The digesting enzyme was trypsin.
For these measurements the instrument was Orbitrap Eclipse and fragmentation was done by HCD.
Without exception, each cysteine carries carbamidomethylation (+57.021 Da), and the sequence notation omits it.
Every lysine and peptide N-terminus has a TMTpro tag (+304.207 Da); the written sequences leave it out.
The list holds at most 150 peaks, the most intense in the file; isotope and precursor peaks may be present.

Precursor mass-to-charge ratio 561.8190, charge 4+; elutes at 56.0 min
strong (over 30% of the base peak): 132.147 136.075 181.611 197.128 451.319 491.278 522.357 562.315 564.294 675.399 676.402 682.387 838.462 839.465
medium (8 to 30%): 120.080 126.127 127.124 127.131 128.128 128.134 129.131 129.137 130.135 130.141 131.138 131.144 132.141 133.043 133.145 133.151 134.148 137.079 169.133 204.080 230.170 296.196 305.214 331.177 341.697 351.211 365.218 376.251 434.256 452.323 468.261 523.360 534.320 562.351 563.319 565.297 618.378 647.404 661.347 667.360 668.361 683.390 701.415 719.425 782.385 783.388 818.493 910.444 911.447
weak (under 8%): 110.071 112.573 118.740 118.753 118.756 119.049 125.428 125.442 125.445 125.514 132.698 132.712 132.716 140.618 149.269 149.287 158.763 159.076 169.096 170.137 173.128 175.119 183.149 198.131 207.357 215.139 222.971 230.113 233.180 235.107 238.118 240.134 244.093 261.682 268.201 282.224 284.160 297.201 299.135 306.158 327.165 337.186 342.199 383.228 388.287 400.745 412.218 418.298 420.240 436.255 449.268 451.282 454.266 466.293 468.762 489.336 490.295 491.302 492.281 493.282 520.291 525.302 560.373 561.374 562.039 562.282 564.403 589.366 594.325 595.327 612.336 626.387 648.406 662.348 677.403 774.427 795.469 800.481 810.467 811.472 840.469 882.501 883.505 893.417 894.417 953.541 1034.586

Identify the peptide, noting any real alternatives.
- ADALYPVVSAASICAK | very high

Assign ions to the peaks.
451.319 -> y1 | 522.357 -> y2 | 261.682 -> y2^2 | 682.387 -> y3 | 341.697 -> y3^2 | 795.469 -> y4 | 882.501 -> y5 | 953.541 -> y6 | 376.251 -> b1 | 491.278 -> b2 | 675.399 -> b4 | 838.462 -> b5 | 1034.586 -> b7 | 534.320 -> a3 | 647.404 -> a4 | 810.467 -> a5 | 159.076 -> SA internal | 169.133 -> PV-CO internal | 197.128 -> PV internal | 230.113 -> SAA internal | 296.196 -> PVV internal | 383.228 -> PVVS internal | 454.266 -> PVVSA internal | 525.302 -> PVVSAA internal | 133.043 -> immonium C(cam) | 136.075 -> immonium Y | 305.214 -> cleaved tag | 126.127 -> reporter ion | 127.124 -> reporter ion | 127.131 -> reporter ion | 128.128 -> reporter ion | 128.134 -> reporter ion | 129.131 -> reporter ion | 129.137 -> reporter ion | 130.135 -> reporter ion | 130.141 -> reporter ion | 131.138 -> reporter ion | 131.144 -> reporter ion | 132.141 -> reporter ion | 132.147 -> reporter ion | 133.145 -> reporter ion | 133.151 -> reporter ion | 134.148 -> reporter ion | 137.079 -> immonium Y M+1 | 170.137 -> PV-CO internal M+1 | 198.131 -> PV internal M+1 | 297.201 -> PVV internal M+1 | 342.199 -> y3^2 M+1 | 452.323 -> y1 M+1 | 492.281 -> b2 M+1 | 493.282 -> b2 M+2 | 523.360 -> y2 M+1 | 648.406 -> a4 M+1 | 676.402 -> b4 M+1 | 677.403 -> b4 M+2 | 683.390 -> y3 M+1 | 811.472 -> a5 M+1 | 839.465 -> b5 M+1 | 840.469 -> b5 M+2 | 883.505 -> y5 M+1

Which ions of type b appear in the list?
b1, b2, b4, b5 and b7.

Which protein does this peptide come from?
Ribonuclease H2 subunit A (RNASEH2A, O75792), residues 168 to 183.

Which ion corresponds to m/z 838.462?
m/z 838.462 is b5: the first 5 residues (ADALY), charge 1+.